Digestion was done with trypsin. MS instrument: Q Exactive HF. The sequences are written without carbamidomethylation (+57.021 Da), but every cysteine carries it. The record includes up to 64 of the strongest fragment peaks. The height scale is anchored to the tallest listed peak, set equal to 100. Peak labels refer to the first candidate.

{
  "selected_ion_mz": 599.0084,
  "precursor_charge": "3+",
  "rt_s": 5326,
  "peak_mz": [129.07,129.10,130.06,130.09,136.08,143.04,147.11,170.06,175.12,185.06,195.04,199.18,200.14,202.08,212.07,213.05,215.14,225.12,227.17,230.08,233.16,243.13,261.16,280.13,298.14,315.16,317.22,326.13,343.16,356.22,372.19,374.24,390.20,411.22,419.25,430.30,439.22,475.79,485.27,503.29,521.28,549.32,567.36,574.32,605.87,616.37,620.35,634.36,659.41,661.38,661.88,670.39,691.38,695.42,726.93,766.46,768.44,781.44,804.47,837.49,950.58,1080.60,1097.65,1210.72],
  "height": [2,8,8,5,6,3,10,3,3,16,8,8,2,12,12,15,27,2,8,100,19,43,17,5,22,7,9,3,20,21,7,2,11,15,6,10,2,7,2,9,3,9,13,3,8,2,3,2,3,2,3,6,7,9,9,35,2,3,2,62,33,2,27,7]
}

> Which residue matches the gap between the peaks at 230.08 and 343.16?
Gap 113.08: leucine or isoleucine (L/I), residue mass 113.08.

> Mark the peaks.
mz,ion
230.08,b2
837.49,y8
243.13,int LE
766.46,y7
950.58,y9
1097.65,y10
215.14,int LE-28
356.22,int ILE
343.16,b3
233.16,int IF-28
261.16,int IF
213.05,b2-17
567.36,y5
202.08,a2
212.07,b2-18
390.20,int EIF
430.30,y4
147.11,y1
549.32,y10(2+)
317.22,y3
695.42,y6
503.29,int LEIF
726.93,y13(2+)
129.10,y1-18
227.17,int IL
199.18,int IL-28
605.87,y11(2+)
475.79,y9(2+)
315.16,a3
1210.72,y11
670.39,y12(2+)
419.25,y8(2+)
130.09,y1-17
326.13,b3-17
661.88,y12-17(2+)
374.24,int IFL
661.38,y12-18(2+)
225.12,int LE-18
1080.60,y10-17
439.22,b4-17

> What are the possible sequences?
1. DNILEIFLAAQHLGIK - confident, 99%

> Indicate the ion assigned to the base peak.
m/z 230.08 is labelled b2, which refers to the first 2 residues (DN), charge 1+.